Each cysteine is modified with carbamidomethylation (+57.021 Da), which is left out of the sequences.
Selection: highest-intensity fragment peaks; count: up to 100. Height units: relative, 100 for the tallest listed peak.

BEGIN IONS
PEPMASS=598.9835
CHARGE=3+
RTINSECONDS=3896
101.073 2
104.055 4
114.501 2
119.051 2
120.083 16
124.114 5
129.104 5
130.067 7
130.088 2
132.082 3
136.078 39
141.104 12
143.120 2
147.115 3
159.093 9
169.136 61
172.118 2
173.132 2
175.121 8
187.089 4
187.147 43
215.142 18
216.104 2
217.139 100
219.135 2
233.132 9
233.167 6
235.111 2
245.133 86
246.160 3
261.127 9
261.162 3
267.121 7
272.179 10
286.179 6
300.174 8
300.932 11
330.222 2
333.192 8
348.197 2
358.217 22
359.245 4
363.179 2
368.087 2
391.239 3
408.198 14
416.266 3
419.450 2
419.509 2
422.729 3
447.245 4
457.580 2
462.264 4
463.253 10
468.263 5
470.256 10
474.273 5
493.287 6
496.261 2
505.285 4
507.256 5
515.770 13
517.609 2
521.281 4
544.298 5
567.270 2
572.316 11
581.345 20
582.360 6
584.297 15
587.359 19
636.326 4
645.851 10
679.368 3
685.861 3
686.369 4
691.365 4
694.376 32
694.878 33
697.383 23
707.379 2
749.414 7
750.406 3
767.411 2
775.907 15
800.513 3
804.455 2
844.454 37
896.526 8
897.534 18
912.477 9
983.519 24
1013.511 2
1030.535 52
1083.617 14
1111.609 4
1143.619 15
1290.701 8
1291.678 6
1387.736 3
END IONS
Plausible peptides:
1) IMYPFIWFLNHSAR | very strong, 99%
Modifications: none
Elemental formula: C88H123N21O18S
Calculated mass: 1793.9076 Da
Precursor mass error: +11.7 ppm
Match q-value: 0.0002
Species: Brochothrix thermosphacta
Precursor neutral mass: 1793.929 Da
Stretches of unproven order: I1-M2
Ion assignments:
mz,ion
175.121,y1
246.160,y2
333.192,y3
470.256,y4
584.297,y5
697.383,y6
844.454,y7
422.729,y7++
1030.535,y8
515.770,y8++
1143.619,y9
572.316,y9++
1290.701,y10
645.851,y10++
1387.736,y11
694.376,y11++
463.253,y11+++
775.907,y12++
517.609,y12+++
245.133,b2
408.198,b3
567.270,y5-NH3
679.368,y6-H2O
1013.511,y8-NH3
507.256,y8-NH3++
685.861,y11-NH3++
217.139,a2
233.132,int YP-CO
233.167,int FI-CO
261.127,int YP
261.162,int FI
272.179,int IW-CO
300.174,int IW
358.217,int PFI
447.245,int FIW
521.281,int YPFI
544.298,int PFIW
691.365,int PFIWF
804.455,int PFIWFL
104.055,imm(M)
120.083,imm(F)
136.078,imm(Y)
159.093,imm(W)
694.878,y11++ iso1
Further peaks fit a co-eluting peptide: TLAYLMNMLK [z=2] - y1 147.115, b2 215.142, b3 286.179, y3 391.239, y4 505.285, y5 636.326, y6 749.414, y7 912.477, y8 983.519

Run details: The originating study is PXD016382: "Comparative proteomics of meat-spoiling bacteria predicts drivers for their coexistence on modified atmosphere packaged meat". The proteins underwent trypsin digestion. Measured on Q Exactive HF-X (HCD).